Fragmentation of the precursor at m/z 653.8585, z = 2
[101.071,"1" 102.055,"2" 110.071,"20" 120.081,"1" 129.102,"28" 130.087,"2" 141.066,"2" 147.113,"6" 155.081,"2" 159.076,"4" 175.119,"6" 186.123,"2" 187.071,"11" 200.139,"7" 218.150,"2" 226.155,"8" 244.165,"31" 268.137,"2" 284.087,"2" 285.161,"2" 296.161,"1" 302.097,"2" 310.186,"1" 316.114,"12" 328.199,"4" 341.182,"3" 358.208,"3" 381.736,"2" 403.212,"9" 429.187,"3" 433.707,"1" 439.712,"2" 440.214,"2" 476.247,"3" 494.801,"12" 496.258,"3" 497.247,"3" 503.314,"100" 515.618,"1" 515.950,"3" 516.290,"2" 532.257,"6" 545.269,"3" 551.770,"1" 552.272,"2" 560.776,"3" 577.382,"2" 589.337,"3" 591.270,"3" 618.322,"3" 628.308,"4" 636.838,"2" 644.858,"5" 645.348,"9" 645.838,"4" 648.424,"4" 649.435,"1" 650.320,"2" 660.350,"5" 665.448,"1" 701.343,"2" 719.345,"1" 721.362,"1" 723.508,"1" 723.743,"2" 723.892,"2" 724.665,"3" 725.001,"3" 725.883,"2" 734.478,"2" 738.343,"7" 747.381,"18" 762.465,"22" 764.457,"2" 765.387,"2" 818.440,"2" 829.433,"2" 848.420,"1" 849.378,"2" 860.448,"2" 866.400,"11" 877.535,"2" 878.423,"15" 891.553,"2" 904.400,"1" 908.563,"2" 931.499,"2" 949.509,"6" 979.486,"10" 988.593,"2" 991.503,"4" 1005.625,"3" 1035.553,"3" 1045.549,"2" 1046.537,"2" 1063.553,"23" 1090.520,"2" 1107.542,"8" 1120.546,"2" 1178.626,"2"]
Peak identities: y1 = 147.113 | y2 = 244.165 | y3 = 358.208 | y8 = 908.563 | y9 = 1005.625 | y9++ = 503.314 | y11++ = 589.337 | b2 = 187.071 | b3 = 302.097 | b7 = 765.387 | b9 = 949.509 | b10 = 1063.553 | y1-H2O = 129.102 | y1-NH3 = 130.087 | y2-H2O = 226.155 | y3-NH3 = 341.182 | y9-NH3 = 988.593 | y9-NH3++ = 494.801 | b3-H2O = 284.087 | b7-H2O = 747.381 | b9-H2O = 931.499 | b10-H2O = 1045.549 | a1 = 102.055 | a2 = 159.076 | a10 = 1035.553 | precursor-H2O++ = 644.858 | precursor-NH3++ = 645.348 | internal-PPRLI = 577.382
ID: EGDPPRLIANPK
Estimated probability: 99%
Molecular formula: C57H95N17O18
Error: -1.3 ppm
Share of listed intensity explained: 53%
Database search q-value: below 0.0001
Neutral mass: 1305.702 Da
Further peaks fit a co-eluting peptide: AKQIQFDETAR/2 at m/z 653.84, with y1 = 175.119 | b2 = 200.139 | b3 = 328.199 | y4 = 476.247 | y5 = 591.270 | y6 = 738.343 | y7 = 866.400 | y8 = 979.486 | y9 = 1107.542

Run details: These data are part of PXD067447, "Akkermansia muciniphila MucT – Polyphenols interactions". The biological source of the sample is Akkermansia muciniphila ATCC BAA-835. The protein sample was treated with trypsin for digestion. Precursors were fragmented using HCD; instrument: Orbitrap Exploris 480.